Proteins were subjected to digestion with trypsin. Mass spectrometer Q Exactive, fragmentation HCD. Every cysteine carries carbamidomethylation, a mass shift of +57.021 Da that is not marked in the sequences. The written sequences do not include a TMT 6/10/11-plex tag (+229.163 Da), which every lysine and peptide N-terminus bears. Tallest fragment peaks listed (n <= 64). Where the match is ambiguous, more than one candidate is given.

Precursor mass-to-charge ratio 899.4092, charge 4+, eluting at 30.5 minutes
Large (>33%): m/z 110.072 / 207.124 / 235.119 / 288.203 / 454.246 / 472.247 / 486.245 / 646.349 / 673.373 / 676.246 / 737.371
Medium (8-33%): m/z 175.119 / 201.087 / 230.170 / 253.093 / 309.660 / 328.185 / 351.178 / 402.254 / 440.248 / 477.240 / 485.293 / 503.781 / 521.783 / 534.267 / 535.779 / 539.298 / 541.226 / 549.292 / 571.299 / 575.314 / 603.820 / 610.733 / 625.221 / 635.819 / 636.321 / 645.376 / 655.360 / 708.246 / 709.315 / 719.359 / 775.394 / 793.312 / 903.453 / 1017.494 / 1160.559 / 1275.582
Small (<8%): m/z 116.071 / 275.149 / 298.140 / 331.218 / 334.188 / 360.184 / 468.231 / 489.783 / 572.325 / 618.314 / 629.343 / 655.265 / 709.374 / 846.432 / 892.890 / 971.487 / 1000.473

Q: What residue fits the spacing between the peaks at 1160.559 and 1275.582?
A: That is a gap of 115.023, so it matches aspartate (D) (residue mass 115.027).

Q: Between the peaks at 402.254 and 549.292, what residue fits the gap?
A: The step is 147.038; methionine (M) with oxidation has residue mass 147.035 and matches it.

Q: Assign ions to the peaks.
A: 110.072 -> imm. H | 486.245 -> b7^2 | 737.371 -> b5 | 207.124 -> PH-CO internal | 673.373 -> b5-CH4SO | 235.119 -> PH internal | 646.349 -> y6 | 288.203 -> y2 | 230.170 -> intact tag | 175.119 -> y1 | 903.453 -> y9 | 549.292 -> b3 | 571.299 -> b9^2 | 1160.559 -> y11 | 1017.494 -> y10 | 775.394 -> y7 | 535.779 -> b8^2 | 402.254 -> b2 | 636.321 -> b4 | 719.359 -> b5-H2O | 575.314 -> y5 | 477.240 -> b7-H2O^2 | 635.819 -> b10^2 | 534.267 -> PHVAE internal | 485.293 -> b3-CH4SO | 253.093 -> HD internal | 541.226 -> PAENE internal | 1275.582 -> y12 | 201.087 -> AE internal | 892.890 -> y16^2 | 846.432 -> y8 | 709.374 -> a5 | 618.314 -> b4-H2O | 1000.473 -> y10-NH3 | 971.487 -> b7 | 298.140 -> AEP internal | 572.325 -> b4-CH4SO | 334.188 -> PHV internal | 331.218 -> b1

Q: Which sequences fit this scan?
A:
1. TAM[+15.9949]STPHVAEPAENEHDEQDE[+14.0157]NGAEASAELR: good

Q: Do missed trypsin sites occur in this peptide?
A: None present.

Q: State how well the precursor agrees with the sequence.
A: Expected m/z 899.4077; deviation +1.7 ppm.